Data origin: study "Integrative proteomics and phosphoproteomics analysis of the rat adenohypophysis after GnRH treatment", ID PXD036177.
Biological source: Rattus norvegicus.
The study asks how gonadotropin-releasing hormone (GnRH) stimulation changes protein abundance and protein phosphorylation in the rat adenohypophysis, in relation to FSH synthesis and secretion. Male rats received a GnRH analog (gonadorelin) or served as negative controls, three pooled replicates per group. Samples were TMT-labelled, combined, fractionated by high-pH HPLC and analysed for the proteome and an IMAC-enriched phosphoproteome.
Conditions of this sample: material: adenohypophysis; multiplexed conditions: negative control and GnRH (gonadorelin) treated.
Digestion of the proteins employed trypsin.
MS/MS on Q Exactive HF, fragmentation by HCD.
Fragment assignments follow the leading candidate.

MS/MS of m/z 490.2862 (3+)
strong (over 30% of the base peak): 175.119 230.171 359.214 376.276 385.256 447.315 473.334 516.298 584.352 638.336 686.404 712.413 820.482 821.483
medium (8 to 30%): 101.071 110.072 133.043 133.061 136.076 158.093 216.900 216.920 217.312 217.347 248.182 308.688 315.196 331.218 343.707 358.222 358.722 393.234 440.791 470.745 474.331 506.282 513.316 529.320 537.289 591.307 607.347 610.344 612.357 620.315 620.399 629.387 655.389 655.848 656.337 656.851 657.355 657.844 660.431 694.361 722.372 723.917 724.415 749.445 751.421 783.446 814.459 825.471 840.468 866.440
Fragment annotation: imm. Q at 101.071; y1-NH3 at 158.093; y1 at 175.119; intact tag at 230.171; b1 at 331.218; y3 at 385.256; y4 at 513.316; b3 at 516.298; y5 at 584.352; b4-NH3 at 612.357; b4 at 629.387; y6 at 655.389; b5 at 686.404; y7 at 712.413; y8 at 783.446; b7 at 814.459; y9 at 840.468
Possible identities:
1) [TMT6plex]-TANLGAGAAQPLR | 99%
Chemical formula: C60[13C]4H110N19[15N]O19 | Error: +0.5 ppm | Matched intensity: 33% | Residues whose order the peaks leave open: A2-N3, P11-L12